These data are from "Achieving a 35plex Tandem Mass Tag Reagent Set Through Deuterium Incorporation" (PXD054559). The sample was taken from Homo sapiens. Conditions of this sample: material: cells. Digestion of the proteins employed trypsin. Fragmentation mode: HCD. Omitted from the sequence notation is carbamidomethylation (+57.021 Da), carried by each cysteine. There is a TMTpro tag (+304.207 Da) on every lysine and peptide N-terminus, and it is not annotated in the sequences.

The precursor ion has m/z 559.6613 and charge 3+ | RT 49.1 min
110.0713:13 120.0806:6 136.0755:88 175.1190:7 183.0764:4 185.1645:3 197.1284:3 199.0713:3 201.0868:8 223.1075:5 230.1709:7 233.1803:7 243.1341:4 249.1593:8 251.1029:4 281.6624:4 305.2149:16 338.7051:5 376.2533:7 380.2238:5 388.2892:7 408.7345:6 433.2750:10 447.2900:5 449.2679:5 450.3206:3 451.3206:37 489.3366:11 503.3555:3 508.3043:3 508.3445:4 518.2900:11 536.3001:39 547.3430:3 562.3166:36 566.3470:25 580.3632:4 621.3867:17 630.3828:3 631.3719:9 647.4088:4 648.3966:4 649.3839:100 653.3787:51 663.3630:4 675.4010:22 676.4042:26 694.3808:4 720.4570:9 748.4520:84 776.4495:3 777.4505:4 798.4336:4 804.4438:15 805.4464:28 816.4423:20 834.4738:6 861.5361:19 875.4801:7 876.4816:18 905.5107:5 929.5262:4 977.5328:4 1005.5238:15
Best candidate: GSSLVLYSDK
Estimated confidence: very high, 99%
Molecular formula: C63[13C]14H127N13[15N]4O23; Error: -1.3 ppm; Share of listed intensity explained: 61%; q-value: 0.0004; From protein: Sphingosine-1-phosphate lyase 1 (SGPL1, O95470); Position in protein: 360-369; Organism: Homo sapiens; Precursor neutral mass: 1675.962 Da
Interpreted peaks: 451.32 = y1; 566.35 = y2; 653.38 = y3; 816.44 = y4; 929.53 = y5; 449.27 = b2; 536.30 = b3; 649.38 = b4; 748.45 = b5; 861.54 = b6; 798.43 = y4-H2O; 518.29 = b3-H2O; 631.37 = b4-H2O; 508.30 = a3; 621.39 = a4; 720.46 = a5; 223.11 = int YS-CO; 251.10 = int YS; 136.08 = imm(Y); 305.21 = tag ion